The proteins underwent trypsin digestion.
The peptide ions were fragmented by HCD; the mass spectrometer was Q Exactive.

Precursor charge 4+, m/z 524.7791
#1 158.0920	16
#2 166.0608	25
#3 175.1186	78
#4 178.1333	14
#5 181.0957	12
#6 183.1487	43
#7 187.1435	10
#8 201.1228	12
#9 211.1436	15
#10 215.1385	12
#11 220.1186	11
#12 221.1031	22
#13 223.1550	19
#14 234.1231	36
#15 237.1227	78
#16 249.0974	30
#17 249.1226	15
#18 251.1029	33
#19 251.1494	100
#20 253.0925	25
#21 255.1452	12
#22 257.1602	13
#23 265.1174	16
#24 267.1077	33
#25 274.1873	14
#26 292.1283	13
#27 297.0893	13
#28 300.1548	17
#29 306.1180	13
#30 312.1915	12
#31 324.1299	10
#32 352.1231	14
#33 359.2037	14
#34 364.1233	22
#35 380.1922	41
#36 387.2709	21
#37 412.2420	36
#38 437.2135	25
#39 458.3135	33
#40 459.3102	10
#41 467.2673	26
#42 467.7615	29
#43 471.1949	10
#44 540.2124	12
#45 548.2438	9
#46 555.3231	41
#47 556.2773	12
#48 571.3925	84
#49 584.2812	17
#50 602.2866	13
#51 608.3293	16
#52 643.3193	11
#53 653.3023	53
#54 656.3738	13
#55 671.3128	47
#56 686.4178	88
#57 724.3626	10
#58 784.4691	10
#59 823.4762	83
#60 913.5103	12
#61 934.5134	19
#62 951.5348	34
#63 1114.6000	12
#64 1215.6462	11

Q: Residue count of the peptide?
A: 18 residues.

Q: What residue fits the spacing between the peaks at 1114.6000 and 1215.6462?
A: Difference 101.0462, in line with threonine (T) (residue mass 101.0477).

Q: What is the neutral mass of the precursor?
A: That works out to 2095.087 Da: (m/z − 1.00728) × 4.

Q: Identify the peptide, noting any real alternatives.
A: LHEGFSPITYQHDLALVR
Estimated probability: 0.99
Other contenders: none

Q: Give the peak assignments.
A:
y1 175.1186
y2 274.1873
y3 387.2709
y5 571.3925
y6 686.4178
y7 823.4762
y7++ 412.2420
y8 951.5348
y9 1114.6000
y10 1215.6462
y10++ 608.3293
b2 251.1494
b3 380.1922
b4 437.2135
b5 584.2812
b6 671.3128
y1-NH3 158.0920
y2-NH3 257.1602
y8-NH3 934.5134
y8-H2O++ 467.2673
y8-NH3++ 467.7615
b6-H2O 653.3023
a2 223.1550
a6 643.3193
int PI-CO 183.1487
int IT-CO 187.1435
int PI 211.1436
int IT 215.1385
int TY-CO 237.1227
int HE-H2O 249.0974
int HD 253.0925
int TY 265.1174
int HE 267.1077
int YQ 292.1283
int DLA 300.1548
int HEG-H2O 306.1180
int PIT 312.1915
int HEG 324.1299
int HEGF 471.1949

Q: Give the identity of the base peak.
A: Peak m/z 251.1494 -> b2: the first 2 residues (LH), charge 1+.

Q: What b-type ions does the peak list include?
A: b2, b3, b4, b5 and b6.

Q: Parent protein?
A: Coagulation factor XII (F12, A0ABM5C3P6), residues 459 to 476.